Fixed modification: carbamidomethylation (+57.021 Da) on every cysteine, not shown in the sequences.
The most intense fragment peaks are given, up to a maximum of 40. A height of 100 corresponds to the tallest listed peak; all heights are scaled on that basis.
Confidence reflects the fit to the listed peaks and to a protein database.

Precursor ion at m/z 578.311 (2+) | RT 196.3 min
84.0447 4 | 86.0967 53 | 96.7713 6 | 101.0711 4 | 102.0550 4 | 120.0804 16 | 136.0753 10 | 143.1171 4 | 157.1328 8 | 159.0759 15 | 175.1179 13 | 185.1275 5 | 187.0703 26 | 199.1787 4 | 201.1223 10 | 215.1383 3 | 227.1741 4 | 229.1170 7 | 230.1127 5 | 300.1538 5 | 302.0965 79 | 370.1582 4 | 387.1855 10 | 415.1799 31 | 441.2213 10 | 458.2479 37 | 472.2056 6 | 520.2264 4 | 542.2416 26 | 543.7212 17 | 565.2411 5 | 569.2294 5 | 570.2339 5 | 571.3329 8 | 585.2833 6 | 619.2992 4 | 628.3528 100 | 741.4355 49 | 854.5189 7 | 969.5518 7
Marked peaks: 175.1179 -> y1, 458.2479 -> y3, 571.3329 -> y4, 628.3528 -> y5, 741.4355 -> y6, 854.5189 -> y7, 969.5518 -> y8, 187.0703 -> b2, 302.0965 -> b3, 415.1799 -> b4, 585.2833 -> b6, 441.2213 -> y3-NH3, 159.0759 -> a2, 387.1855 -> a4, 199.1787 -> internal LI-CO, 201.1223 -> internal DL-CO, 227.1741 -> internal LI, 229.1170 -> internal DL, 300.1538 -> internal ADL, 86.0967 -> immonium L/I
Best hit: DADLIGIPWR (secure, 99%)
Share of listed intensity explained: 77%
Cleavages seen: 7 of 9
Observed mass: 1154.607 Da

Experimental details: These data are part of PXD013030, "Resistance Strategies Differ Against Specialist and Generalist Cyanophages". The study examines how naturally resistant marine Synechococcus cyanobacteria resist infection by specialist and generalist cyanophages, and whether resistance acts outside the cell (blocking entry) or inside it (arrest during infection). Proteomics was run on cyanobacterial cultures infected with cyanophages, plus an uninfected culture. Sample details: organism: Synechococcus; treatment: cyanophage infection. Proteolytic enzyme: trypsin. Spectra were acquired by HCD fragmentation; the instrument was Q Exactive.